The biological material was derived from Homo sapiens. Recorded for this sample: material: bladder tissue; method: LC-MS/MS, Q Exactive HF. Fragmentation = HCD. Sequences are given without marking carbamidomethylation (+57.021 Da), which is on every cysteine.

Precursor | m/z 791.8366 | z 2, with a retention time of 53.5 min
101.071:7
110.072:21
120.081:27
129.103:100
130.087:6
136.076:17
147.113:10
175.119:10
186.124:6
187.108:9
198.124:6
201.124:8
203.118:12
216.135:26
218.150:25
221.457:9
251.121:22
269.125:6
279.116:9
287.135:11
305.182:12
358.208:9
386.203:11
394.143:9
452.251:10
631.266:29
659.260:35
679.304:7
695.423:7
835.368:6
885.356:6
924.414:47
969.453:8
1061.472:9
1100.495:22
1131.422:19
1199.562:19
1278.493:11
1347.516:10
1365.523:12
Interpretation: FMDQHPEMDFSKA - 0.99
Chemical formula: C69H99N17O22S2 | Precursor mass error: -0.3 ppm | Share of listed intensity explained: 56% | Bond coverage: 8 of 12 | From protein: Nuclear migration protein nudC (NUDC, Q9Y266) | Location: 316-328 | Organism: Homo sapiens
Assignments:
  218.150 y2
  305.182 y3
  452.251 y4
  924.414 y8
  1061.472 y9
  279.116 b2
  394.143 b3
  659.260 b5
  885.356 b7
  1131.422 b9
  1278.493 b10
  1365.523 b11
  201.124 y2-NH3
  1347.516 b11-H2O
  251.121 a2
  631.266 a5
  198.124 internal-SK-H2O
  216.135 internal-SK
  101.071 Q immonium
  110.072 H immonium
  120.081 F immonium